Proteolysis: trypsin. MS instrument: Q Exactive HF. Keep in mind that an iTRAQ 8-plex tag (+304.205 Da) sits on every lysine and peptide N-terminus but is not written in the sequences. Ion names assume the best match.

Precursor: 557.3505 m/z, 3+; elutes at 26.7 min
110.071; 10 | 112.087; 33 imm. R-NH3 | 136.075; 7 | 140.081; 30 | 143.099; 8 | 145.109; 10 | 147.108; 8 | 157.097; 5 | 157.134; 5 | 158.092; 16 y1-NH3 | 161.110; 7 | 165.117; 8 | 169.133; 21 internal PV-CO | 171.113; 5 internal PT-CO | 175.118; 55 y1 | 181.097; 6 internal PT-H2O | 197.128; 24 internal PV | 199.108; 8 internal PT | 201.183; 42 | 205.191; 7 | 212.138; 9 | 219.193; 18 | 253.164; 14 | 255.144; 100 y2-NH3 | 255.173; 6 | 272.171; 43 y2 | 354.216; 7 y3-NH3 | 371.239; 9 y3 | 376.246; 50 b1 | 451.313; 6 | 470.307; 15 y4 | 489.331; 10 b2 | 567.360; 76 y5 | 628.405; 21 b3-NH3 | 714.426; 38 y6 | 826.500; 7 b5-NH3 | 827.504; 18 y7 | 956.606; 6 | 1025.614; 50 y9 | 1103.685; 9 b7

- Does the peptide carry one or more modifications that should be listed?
  No, there is none to report.

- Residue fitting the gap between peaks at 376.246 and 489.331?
  The two peaks differ by 113.085; this matches leucine or isoleucine (L/I), residue mass 113.084.

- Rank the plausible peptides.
  ALRPTIFPVVPR 99%